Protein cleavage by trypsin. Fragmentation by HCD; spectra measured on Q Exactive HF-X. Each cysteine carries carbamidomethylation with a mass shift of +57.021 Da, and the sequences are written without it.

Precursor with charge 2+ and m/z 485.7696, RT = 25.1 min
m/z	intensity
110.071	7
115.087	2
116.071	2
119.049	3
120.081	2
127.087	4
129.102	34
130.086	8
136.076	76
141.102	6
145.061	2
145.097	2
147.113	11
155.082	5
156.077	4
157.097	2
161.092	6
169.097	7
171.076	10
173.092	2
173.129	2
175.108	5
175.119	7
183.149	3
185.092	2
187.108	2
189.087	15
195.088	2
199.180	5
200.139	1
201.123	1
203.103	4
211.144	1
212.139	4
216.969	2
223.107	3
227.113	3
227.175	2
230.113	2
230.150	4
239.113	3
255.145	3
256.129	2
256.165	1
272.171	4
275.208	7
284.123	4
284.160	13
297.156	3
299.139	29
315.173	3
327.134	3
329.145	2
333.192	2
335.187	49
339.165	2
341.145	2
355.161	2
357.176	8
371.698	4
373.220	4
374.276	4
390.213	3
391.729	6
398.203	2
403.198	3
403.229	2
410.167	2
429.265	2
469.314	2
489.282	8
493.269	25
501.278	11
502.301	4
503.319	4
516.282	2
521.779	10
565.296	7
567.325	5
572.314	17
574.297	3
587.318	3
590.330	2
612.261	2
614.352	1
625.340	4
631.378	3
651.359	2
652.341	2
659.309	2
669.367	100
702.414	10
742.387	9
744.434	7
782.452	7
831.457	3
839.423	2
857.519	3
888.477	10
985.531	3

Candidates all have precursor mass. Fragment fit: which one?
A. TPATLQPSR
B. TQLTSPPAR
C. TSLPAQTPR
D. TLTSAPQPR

Candidate C. The b and y ions that match come to 1 for A, 2 for B, 10 for C and 2 for D.

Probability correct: 99%
Matched peaks: 161.09 -> a2 | 171.08 -> b2-H2O | 175.12 -> y1 | 189.09 -> b2 | 255.15 -> y2-NH3 | 272.17 -> y2 | 284.16 -> b3-H2O | 297.16 -> internal-PAQ | 335.19 -> y6(2+) | 373.22 -> y3 | 391.73 -> y7(2+) | 398.20 -> internal-PAQT | 501.28 -> y4 | 572.31 -> y5 | 651.36 -> y6-H2O | 652.34 -> y6-NH3 | 669.37 -> y6 | 782.45 -> y7
Likely also present: YYSGPGEAQEVKK, charge 3, m/z 485.91; its peaks: 147.11 -> y1 | 275.21 -> y2 | 327.13 -> b2 | 374.28 -> y3 | 503.32 -> y4 | 631.38 -> y5 | 702.41 -> y6 | 831.46 -> y7 | 888.48 -> y8 | 985.53 -> y9